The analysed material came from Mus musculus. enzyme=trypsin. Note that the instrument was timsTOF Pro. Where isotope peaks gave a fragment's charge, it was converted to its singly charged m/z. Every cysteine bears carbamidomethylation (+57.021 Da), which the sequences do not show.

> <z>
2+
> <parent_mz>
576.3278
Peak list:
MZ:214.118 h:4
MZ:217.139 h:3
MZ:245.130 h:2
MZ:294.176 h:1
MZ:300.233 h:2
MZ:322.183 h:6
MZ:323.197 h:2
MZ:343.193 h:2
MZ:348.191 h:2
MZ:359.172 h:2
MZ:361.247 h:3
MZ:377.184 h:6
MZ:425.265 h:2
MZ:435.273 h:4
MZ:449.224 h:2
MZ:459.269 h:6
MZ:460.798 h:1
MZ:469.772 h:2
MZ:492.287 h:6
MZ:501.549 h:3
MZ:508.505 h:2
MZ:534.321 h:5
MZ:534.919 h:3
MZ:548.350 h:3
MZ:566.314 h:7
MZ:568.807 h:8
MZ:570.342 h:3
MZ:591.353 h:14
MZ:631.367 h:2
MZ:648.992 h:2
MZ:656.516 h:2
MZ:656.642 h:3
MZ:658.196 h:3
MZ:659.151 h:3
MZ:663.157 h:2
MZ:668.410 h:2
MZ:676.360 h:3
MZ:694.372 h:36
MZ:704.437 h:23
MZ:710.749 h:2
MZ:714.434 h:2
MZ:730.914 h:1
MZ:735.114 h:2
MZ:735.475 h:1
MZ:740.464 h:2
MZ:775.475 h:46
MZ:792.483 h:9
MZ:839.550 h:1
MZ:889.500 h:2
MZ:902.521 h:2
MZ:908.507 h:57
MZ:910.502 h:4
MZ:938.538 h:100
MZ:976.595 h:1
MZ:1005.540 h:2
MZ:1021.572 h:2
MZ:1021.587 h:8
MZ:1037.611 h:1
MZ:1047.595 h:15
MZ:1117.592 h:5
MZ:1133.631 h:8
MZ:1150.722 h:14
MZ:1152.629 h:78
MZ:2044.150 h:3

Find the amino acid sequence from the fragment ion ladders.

The precursor ion (m/z 576.3278, charge 2+) has a neutral mass of 1150.641 Da.

Here is the y series, read from the C-terminus and starting from water plus a proton (19.018):
y 361.247: +342.229 = a gap that this step does not resolve
y 492.287: +131.040 = M
y 591.353: +99.066 = V
y 704.437: +113.084 = L/I
y 775.475: +71.038 = A
y 938.538: +163.063 = Y
y 1037.611: +99.073 = V
Remaining mass between the last y ion and MH+: 114.04 = N

b-ion ladder, read starting at the N-terminus, from a single proton (1.007):
b2 214.118: +213.111 = a gap consistent with G + R, or N + V
b3 377.184: +163.066 = Y
b 1005.540: +628.356 = a gap that this step does not resolve
Last b ion to MH+ minus water: 128.10 = K

From b 1005.540, y 361.247 and the neutral mass: 214.13 = a gap consistent with L/I + T

So far the sequence reads NVYALVM(214.13 Da)K, with masses in place of the unread parts. L = Leu or Ile.

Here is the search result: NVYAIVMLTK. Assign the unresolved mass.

214.13 Da is LT, whose residues add up to 214.132.
Total: 1150.642 Da calculated, 1150.641 Da from the precursor.

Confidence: 99%
Assigned peaks: 938.538 is y8; 775.475 is y7; 704.437 is y6; 591.353 is y5; 492.287 is y4; 377.184 is b3; 214.118 is b2; 361.247 is y3; 359.172 is b3-H2O; 1005.540 is b9; 469.772 is y8++; 348.191 is internal YAI; 1037.611 is y9